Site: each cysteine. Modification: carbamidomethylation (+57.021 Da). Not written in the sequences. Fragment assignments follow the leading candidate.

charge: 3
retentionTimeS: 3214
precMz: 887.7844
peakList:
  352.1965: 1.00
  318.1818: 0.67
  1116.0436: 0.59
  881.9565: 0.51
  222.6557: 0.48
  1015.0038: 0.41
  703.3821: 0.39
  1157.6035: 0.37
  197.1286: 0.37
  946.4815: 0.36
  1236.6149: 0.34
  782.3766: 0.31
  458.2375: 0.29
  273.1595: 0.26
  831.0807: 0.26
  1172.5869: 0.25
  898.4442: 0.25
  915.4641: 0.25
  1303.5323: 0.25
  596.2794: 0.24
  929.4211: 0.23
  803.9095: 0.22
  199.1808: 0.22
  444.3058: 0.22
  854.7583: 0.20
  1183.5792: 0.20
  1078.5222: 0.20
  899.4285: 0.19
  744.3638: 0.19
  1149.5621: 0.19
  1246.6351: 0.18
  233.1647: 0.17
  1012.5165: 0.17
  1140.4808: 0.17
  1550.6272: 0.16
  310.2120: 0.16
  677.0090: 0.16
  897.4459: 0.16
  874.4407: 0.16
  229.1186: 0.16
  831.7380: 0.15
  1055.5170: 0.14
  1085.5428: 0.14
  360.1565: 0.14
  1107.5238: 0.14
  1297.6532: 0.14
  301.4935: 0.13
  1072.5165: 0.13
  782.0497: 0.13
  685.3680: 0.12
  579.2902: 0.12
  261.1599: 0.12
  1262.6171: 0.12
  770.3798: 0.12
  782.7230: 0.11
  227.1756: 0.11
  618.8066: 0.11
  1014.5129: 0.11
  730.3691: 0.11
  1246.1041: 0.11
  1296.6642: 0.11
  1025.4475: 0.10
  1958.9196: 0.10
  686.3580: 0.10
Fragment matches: 444.3058 y3, 222.6557 y3++, 703.3821 y6, 352.1965 y6++, 915.4641 y8, 458.2375 y8++, 803.9095 y15++, 881.9565 y17++, 946.4815 y18++, 1015.0038 y19++, 1072.5165 y20++, 1116.0436 y21++, 1172.5869 y22++, 1246.1041 y23++, 831.0807 y23+++, 854.7583 y24+++, 318.1818 b3, 770.3798 b7, 899.4285 b8, 1055.5170 b10, 1183.5792 b12, 1296.6642 b13, 730.3691 b14++, 1958.9196 b19, 685.3680 y6-H2O, 686.3580 y6-NH3, 897.4459 y8-H2O, 898.4442 y8-NH3, 1107.5238 y21-NH3++, 229.1186 int. DL, 233.1647 int. FL-CO, 261.1599 int. FL
Interpretation: VAFLSDHEGVGALYSSLPDGSDLRR (prob. 99%)
Mods: none
Calculated mass: 2660.3194 Da
Precursor error: +4.5 ppm
Bond coverage: 15 of 24
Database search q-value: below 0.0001
Precursor neutral mass: 2660.331 Da
Order not shown by the fragments: G9-V10, G11-A12, S15-L17, P18-D19, G20-D22, L23-R25

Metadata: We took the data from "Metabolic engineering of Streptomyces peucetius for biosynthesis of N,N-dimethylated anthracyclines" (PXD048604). The sample analysed here came from Streptomyces peucetius subsp. caesius. The digesting enzyme was trypsin. The fragmentation method was HCD, and the measurements were made on Q Exactive HF.